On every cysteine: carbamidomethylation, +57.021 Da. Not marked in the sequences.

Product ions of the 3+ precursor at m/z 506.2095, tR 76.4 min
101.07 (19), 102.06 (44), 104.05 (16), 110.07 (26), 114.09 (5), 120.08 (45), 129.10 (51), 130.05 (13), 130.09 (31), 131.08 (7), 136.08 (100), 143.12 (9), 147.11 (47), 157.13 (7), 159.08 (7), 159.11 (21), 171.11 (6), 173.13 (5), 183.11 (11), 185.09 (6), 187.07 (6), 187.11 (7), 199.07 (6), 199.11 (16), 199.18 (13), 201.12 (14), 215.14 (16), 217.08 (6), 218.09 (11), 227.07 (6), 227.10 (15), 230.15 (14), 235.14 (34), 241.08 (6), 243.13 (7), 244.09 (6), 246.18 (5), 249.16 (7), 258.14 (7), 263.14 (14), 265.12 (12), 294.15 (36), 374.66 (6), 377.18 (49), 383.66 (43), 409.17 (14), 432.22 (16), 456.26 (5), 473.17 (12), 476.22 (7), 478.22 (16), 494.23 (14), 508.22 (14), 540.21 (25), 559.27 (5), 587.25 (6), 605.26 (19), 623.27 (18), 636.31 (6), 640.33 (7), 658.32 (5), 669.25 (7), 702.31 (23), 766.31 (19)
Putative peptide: YVNMQDPEMDM(+15.99)K (prob. 99%)
PTMs: oxidation on M11
Monoisotopic mass: 1515.6044 Da
Explained intensity: 63%
Bond coverage: 9 of 11
Protein: NADH dehydrogenase [ubiquinone] iron-sulfur protein 8, mitochondrial (NDUFS8, O00217)
Position in protein: 38-49
Species: Homo sapiens
Stretches of unproven order: Y1-V2, Q5-D6
Peak assignments: [(101.07, "imm(Q)"), (102.06, "imm(E)"), (104.05, "imm(M)"), (129.10, "y1-H2O"), (130.09, "y1-NH3"), (136.08, "imm(Y)"), (147.11, "y1"), (199.11, "int. PE-CO"), (227.10, "int. PE"), (230.15, "y2-CH4SO"), (235.14, "a2"), (244.09, "int. QD"), (263.14, "b2"), (294.15, "y2"), (374.66, "y6-H2O(2+)"), (377.18, "b3"), (383.66, "y6(2+)"), (409.17, "y3"), (473.17, "int. DPEM"), (476.22, "y4-CH4SO"), (508.22, "b4"), (540.21, "y4"), (605.26, "y5-CH4SO"), (669.25, "y5"), (702.31, "y6-CH4SO"), (766.31, "y6")]

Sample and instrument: Biological source: Homo sapiens. The sample: material: colorectal tissue, microdissected cells (FFPE); clinical group: cancer. The digestion used trypsin. The spectra were recorded with HCD fragmentation.